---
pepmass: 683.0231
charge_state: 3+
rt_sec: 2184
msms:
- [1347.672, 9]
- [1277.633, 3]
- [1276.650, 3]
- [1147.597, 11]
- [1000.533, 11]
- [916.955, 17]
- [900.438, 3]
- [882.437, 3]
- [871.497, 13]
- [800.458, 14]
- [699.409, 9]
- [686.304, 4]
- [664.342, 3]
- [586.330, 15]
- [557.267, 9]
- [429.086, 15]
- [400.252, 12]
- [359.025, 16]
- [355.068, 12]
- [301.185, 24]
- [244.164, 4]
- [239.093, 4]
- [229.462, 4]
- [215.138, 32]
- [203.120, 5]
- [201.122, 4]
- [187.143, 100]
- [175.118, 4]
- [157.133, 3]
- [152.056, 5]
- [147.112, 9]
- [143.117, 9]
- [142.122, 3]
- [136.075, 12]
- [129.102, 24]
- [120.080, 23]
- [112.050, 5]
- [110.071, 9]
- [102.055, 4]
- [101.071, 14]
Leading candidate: TIANGDKAEFEATLWVGPK - 0.99
Modifications: none
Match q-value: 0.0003
From protein: Membrane protein insertase YidC (yidC, Q9KVY4)
Residues: 292-310
Measured neutral mass: 2046.047 Da
Order not shown by the fragments: T1-I2, A3-K7
Fragment annotation: 187.143 = a2, 215.138 = b2, 129.102 = y1-18, 301.185 = y3, 120.080 = immonium F, 916.955 = y17^2, 586.330 = y5, 800.458 = y7, 871.497 = y8, 400.252 = y4, 1147.597 = y10, 1000.533 = y9, 147.112 = y1, 699.409 = y6, 1347.672 = y12, 244.164 = y2, 102.055 = immonium E, 1276.650 = y11, 882.437 = b9-18, 900.438 = b9

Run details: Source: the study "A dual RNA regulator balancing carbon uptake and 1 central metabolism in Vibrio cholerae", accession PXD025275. Source organism: Vibrio cholerae O1 biovar El Tor str. N16961. Co-immunoprecipitation proteomics to identify proteins binding the small protein VcdP in Vibrio cholerae. Wild-type cells carrying an empty vector control or a SPA-tagged VcdP over-expression plasmid were pulled down with anti-FLAG antibody, in three replicates each. Experimental condition: material: cell lysate immunoprecipitate; genotype: wild type with empty vector control; treatment: anti-FLAG pull-down; medium: LB; time: mid-log phase. Peptides were generated by digestion with trypsin. Spectra were acquired by HCD fragmentation; the instrument was Q Exactive Plus.